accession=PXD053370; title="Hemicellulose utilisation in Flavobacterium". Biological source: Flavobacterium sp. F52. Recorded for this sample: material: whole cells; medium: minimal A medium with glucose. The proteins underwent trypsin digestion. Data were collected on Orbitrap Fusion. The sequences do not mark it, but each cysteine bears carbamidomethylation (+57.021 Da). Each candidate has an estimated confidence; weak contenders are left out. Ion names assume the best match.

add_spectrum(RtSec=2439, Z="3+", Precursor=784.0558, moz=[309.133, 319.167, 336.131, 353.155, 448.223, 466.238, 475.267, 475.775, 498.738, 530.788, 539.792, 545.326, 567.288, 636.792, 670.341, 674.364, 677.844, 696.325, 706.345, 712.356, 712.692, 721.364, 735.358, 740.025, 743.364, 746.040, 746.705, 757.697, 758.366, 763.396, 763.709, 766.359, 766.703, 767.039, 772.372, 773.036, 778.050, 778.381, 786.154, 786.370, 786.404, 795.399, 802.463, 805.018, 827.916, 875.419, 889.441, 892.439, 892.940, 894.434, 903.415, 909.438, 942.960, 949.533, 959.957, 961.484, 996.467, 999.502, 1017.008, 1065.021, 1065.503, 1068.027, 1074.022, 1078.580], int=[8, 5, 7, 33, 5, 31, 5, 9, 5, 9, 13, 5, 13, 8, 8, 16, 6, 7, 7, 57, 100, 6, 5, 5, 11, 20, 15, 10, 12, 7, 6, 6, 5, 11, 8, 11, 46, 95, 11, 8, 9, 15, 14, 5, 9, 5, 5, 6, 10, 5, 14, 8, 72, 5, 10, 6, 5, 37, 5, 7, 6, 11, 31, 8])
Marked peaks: {"545.33": "y5", "674.36": "y6", "802.46": "y7", "949.53": "y8", "475.27": "y8^2", "1078.58": "y9", "539.79": "y9^2", "677.84": "y11^2", "721.36": "y12^2", "778.38": "y13^2", "827.92": "y14^2", "892.44": "y15^2", "942.96": "y16^2", "999.50": "y17^2", "1068.03": "y18^2", "746.04": "y19^3", "353.16": "b3", "466.24": "b4", "567.29": "b5", "696.33": "b6", "795.40": "b7", "909.44": "b8", "996.47": "b9", "498.74": "b9^2", "636.79": "b11^2", "903.42": "b15^2", "1074.02": "b18^2", "530.79": "y9-H2O^2", "712.36": "y12-H2O^2", "336.13": "b3-NH3", "448.22": "b4-H2O", "1065.02": "b18-H2O^2", "1065.50": "b18-NH3^2", "778.05": "prec-H2O^3", "892.94": "y15^2 isotope"}
First choice: NTHITEVNSFEEFKEVLEGK - 0.99
Mods: none | Calculated mass: 2349.1489 Da | Intensity explained: 67% | Bond coverage: 15 of 19 | Source protein: Proline--tRNA ligase (proS, A0AAC9GK38) | Protein positions: 416-435 | Measured neutral mass: 2349.146 Da | Residues whose order the peaks leave open: F10-E11, V16-E18, G19-K20